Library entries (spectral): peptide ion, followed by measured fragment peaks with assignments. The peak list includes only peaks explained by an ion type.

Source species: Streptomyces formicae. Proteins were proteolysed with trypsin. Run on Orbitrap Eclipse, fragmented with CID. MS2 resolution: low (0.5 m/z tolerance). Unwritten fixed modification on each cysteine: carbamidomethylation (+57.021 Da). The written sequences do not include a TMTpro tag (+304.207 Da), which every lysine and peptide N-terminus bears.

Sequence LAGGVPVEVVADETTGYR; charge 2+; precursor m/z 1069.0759
390.27 3 a1
418.29 12 b1
489.36 8 b2
546.36 4 b3
555.88 3 y10^2
597.30 3 y5
603.43 16 b4
674.44 13 a5
702.49 45 b5
708.43 2 y6-H2O
726.37 22 y6
727.19 2 y6 13C
841.43 2 y7
898.48 5 b7
912.38 5 y8
1011.43 6 y9
1027.64 5 b8
1060.08 2 p-H2O^2
1110.53 10 y10
1126.68 6 b9
1225.76 9 b10
1226.79 2 b10 13C
1239.54 6 y11
1296.72 2 b11
1411.86 17 b12
1417.77 3 y13-H2O
1435.72 100 y13
1436.71 18 y13 13C
1516.78 2 y14-H2O
1522.74 4 b13-H2O
1534.74 3 y14
1540.84 5 b13
1591.77 8 y15
1648.82 21 y16
1649.78 4 y16 13C
1701.81 2 y17-H2O
1719.85 31 y17
1720.76 6 y17 13C
Match confidence: very high, 99%

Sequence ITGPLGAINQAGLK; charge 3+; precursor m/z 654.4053
418.25 5 b1
451.33 100 y1
452.32 9 y1 13C
457.76 16 b7^2
467.73 10 y6^2
514.44 22 b8^2
564.40 18 y2
588.85 7 y9^2
621.42 73 y3
622.36 15 y3 13C
626.38 9 b10-H2O^2
635.37 43 b10^2
670.85 86 b11^2
692.49 28 y4
699.34 58 b12^2
755.93 54 b13^2
786.61 7 b5
820.52 7 y5
843.54 4 b6
914.58 13 b7
934.50 10 y6
1027.57 18 b8
1028.66 8 b8 13C
Match confidence: very high, 99%